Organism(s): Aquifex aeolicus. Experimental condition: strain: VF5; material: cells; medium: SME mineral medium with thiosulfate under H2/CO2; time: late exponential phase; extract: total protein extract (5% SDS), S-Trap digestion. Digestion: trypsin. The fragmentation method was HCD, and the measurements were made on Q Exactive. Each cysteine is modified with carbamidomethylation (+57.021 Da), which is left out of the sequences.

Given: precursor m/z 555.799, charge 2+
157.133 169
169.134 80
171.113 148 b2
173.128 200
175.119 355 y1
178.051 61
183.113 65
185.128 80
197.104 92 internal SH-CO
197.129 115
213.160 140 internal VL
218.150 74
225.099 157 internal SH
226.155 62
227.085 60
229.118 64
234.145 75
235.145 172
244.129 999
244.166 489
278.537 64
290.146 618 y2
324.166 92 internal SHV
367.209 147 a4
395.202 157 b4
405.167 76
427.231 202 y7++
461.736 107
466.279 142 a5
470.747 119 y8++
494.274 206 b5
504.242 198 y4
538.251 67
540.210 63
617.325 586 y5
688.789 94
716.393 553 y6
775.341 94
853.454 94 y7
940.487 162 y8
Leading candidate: GLSHVLVDDR (0.99)
PTMs: none
Chemical formula: C47H79N15O16
Protein: Reverse gyrase 1 (rgy1, O67037)
Protein's organism: Aquifex aeolicus